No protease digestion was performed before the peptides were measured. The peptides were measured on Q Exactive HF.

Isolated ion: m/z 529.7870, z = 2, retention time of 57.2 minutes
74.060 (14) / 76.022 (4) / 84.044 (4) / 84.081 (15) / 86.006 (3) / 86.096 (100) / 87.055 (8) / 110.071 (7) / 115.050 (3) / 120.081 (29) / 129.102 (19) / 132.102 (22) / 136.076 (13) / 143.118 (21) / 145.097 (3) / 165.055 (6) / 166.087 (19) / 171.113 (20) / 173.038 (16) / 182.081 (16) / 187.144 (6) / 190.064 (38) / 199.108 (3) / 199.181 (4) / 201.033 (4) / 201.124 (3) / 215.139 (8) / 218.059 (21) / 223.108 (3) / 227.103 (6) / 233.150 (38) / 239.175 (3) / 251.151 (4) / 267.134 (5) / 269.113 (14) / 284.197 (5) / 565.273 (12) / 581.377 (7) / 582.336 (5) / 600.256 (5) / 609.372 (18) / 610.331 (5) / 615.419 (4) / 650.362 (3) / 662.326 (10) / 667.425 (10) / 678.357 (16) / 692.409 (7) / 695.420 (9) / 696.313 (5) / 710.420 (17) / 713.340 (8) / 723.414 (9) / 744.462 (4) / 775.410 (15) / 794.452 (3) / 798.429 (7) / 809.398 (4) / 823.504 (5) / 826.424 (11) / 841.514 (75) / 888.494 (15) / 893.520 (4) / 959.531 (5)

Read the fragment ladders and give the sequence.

With m/z 529.7870 and charge 2+, the precursor has a neutral mass of 1057.559 Da.

Beginning at water plus a proton (19.018), read the y ions from the C-terminus:
y1 132.102: +113.084 = L/I
y2 233.150: +101.048 = T
y? 615.419: +382.269 = a gap of unknown composition
y? 744.462: +129.043 = E
y? 841.514: +97.052 = P
Last y ion to MH+: 217.05 = possibly C + N (order not shown)

From a start of one proton (1.007), the b ions read from the N-terminal end:
b2 218.059: +217.052 = possibly C + N (order not shown)
b? 600.256: +382.197 = a gap of unknown composition
b? 713.340: +113.084 = L/I
b? 826.424: +113.084 = L/I
End of the b ladder to MH+ - H2O: 214.13 = possibly L/I + T (order not shown)

The complement of y 615.419 lies 156.10 from b 600.256: R

So far the sequence reads [217.052]PERLLTL, with masses in place of the unread parts. L stands for leucine or isoleucine, which have the same mass.

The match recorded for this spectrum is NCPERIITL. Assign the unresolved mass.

Gap 217.052 -> NC (217.052)
Its calculated mass is 1057.559 Da, and the precursor gives 1057.559.

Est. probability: 0.99
Ion assignments:
* 74.060 = imm T
* 84.044 = imm E-H2O
* 86.096 = imm L/I
* 87.055 = a1
* 132.102 = y1
* 190.064 = a2
* 199.108 = int. PE-CO
* 201.033 = b2-NH3
* 215.139 = y2-H2O
* 218.059 = b2
* 227.103 = int. PE
* 233.150 = y2
* 600.256 = b5
* 609.372 = int. PERII
* 615.419 = y5
* 696.313 = b6-NH3
* 710.420 = int. PERIIT
* 713.340 = b6
* 744.462 = y6
* 798.429 = a7
* 809.398 = b7-NH3
* 823.504 = y7-H2O
* 826.424 = b7
* 841.514 = y7
Probably mixed in: VAILRNPEF [z=2] - y1 166.087, b2 171.113, b3 284.197, y5 662.326, b6 667.425, y6 775.410, y7 888.494, b8 893.520, y8 959.531